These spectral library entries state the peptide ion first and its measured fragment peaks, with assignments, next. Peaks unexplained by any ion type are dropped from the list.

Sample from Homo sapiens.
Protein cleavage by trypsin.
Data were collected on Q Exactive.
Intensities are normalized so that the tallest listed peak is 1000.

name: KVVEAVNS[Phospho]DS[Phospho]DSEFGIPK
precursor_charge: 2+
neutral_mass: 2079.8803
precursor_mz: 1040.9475
mz: [120.081, 129.103, 147.113, 199.146, 200.176, 226.155, 228.170, 229.118, 244.166, 299.243, 300.157, 309.229, 327.240, 357.249, 399.225, 414.269, 421.172, 438.274, 456.282, 509.312, 527.318, 561.341, 598.391, 608.381, 626.389, 740.430, 777.415, 813.833, 924.483, 961.471, 991.954, 1076.483, 1206.499, 1243.494, 1357.540, 1739.751]
intensity: [18, 259, 124, 13, 22, 181, 20, 45, 1000, 18, 89, 52, 70, 46, 54, 78, 13, 19, 62, 18, 103, 109, 62, 15, 158, 65, 70, 13, 17, 17, 179, 26, 29, 52, 98, 112]
ion: ["F immonium", "y1-H2O", "y1", "internal VV", "a2", "y2-H2O", "b2", "internal VE", "y2", "a3", "internal VEA", "b3-H2O", "b3", "y3", "internal VVEA", "y4", "internal SEFG", "b4-H2O", "b4", "b5-H2O", "b5", "y5", "a6", "b6-H2O", "b6", "b7", "y7", "b15-H3PO4(2+)", "b9-H3PO4", "y9-H3PO4", "precursor-H3PO4(2+)", "y10-H3PO4", "b11-H3PO4", "y11-H3PO4", "y12-H3PO4", "b16-H3PO4"]
ID confidence: 0.99

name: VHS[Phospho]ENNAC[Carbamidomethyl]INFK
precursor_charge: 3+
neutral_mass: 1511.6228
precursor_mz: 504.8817
mz: [120.080, 129.102, 130.084, 133.043, 147.113, 237.135, 294.182, 372.620, 408.223, 521.309, 549.246, 681.340, 761.262]
intensity: [303, 686, 218, 182, 231, 546, 537, 157, 670, 1000, 158, 953, 212]
ion: ["F immonium", "y1-H2O", "y1-NH3", "C(cam) immonium", "y1", "b2", "y2", "b6-NH3(2+)", "y3", "y4", "b5-H3PO4", "y5", "b6"]
ID confidence: 0.99